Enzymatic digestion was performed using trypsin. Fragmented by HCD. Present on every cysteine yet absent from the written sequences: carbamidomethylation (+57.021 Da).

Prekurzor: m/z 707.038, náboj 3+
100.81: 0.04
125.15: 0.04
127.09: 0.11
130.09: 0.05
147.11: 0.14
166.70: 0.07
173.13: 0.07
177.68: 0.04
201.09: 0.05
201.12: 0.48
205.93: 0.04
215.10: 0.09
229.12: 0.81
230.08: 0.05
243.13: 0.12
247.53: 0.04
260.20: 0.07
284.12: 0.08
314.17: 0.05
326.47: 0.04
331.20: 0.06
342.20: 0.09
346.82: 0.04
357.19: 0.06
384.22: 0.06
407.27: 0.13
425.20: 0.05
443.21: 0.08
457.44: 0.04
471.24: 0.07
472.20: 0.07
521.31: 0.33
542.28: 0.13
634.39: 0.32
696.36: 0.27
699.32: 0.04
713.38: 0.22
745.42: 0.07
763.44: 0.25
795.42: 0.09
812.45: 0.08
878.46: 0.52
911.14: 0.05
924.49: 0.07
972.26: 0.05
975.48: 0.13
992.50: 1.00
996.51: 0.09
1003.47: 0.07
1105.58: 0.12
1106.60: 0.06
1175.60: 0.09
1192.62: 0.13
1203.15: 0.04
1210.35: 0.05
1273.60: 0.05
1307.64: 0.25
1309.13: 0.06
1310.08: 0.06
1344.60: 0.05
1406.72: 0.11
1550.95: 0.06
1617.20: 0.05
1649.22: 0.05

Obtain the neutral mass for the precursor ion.
2118.092 Da, from (m/z − 1.00728) × 3.

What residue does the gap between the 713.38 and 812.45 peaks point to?
With a residue mass of 99.07, valine (V) matches the gap of 99.07.

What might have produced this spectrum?
VELEAK(carb)VDSLNDEINFLK
Reliability: 99%
Other contenders: none in contention

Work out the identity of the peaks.
130.09	y1-NH3
147.11	y1
201.09	internal EA
201.12	a2
215.10	internal VD
229.12	b2
230.08	internal ND
243.13	internal EL
260.20	y2
314.17	internal LEA
342.20	b3
357.19	b6++
407.27	y3
443.21	internal ELEA
471.24	b4
472.20	internal LNDE
521.31	y4
542.28	b5
634.39	y5
696.36	b6-NH3
713.38	b6
745.42	y6-H2O
763.44	y6
812.45	b7
878.46	y7
975.48	y8-NH3
992.50	y8
996.51	b9-H2O
1105.58	y9
1175.60	y10-NH3
1192.62	y10
1307.64	y11
1406.72	y12

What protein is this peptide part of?
Keratin, type II cytoskeletal 4 (KRT4, P19013), residues 256 to 273.

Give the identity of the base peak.
The peak at m/z 992.50 belongs to y8, i.e. the last 8 residues (NDEINFLK), charge 1+.